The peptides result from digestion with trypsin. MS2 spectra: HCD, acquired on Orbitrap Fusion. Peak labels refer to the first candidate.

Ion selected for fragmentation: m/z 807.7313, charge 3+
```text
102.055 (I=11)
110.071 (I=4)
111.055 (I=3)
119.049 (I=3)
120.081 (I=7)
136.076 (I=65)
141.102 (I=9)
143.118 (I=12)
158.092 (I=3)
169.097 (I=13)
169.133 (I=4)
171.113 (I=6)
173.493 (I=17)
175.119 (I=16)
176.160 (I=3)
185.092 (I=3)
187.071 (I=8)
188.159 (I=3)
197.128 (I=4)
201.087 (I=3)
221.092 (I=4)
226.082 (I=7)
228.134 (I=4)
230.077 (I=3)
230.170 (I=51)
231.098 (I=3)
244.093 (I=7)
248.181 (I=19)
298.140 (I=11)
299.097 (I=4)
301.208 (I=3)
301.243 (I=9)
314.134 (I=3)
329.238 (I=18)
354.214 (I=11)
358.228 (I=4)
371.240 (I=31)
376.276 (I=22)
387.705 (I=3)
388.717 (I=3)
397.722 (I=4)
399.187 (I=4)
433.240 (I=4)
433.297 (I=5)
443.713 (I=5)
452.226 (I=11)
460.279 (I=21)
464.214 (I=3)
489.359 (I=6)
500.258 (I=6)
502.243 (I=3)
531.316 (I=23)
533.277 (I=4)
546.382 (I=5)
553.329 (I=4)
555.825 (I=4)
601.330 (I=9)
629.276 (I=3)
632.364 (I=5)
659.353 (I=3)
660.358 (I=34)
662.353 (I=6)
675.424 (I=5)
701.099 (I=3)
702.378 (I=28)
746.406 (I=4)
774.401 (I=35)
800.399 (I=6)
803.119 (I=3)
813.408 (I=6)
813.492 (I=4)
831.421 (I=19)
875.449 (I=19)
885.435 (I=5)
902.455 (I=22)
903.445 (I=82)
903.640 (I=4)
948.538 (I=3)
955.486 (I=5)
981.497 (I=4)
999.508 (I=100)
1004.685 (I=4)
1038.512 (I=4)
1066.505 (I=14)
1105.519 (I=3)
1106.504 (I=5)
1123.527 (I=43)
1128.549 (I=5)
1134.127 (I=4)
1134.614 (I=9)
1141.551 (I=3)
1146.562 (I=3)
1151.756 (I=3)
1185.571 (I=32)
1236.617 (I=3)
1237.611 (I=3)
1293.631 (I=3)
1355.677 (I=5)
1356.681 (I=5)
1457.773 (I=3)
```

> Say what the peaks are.
y9	999.508
b6	903.445
Y immonium	136.076
intact tag	230.170
b8	1123.527
b5	774.401
b4	660.358
y11	1185.571
y3	371.240
y6	702.378
b3	531.316
y8	902.455
b2	460.279
a6	875.449
y7	831.421
b1	329.238
y1	175.119
b7	1066.505
internal-PA	169.097
internal-GI-CO	143.118
internal-EPA	298.140
y3-NH3	354.214
E immonium	102.055
internal-PA-CO	141.102
a1	301.243
y5	601.330
internal-GE	187.071
internal-EN-H2O	226.082
internal-EN	244.093
y9^2+	500.258
y7-H2O	813.408
internal-GI	171.113
a4	632.364
b6-H2O	885.435
b8-NH3	1106.504
y10	1128.549
y13 isotope	1356.681
y13	1355.677
internal-GIG	228.134
a7	1038.512
internal-YG	221.092
y9-H2O	981.497
internal-PAET	399.187
a5	746.406
internal-PV-CO	169.133
internal-PV	197.128
b9 isotope	1237.611
b10	1293.631
b8-H2O	1105.519
b9	1236.617
internal-PAETTE	629.276
internal-AE	201.087
internal-ET	231.098
y1-NH3	158.092

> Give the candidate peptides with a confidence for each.
[TMT6plex]-VMAENEYGIGEPAETTEPVR (0.99)

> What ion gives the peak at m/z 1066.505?
For m/z 1066.505, the assignment is b7: the first 7 residues (VMAENEY), charge 1+.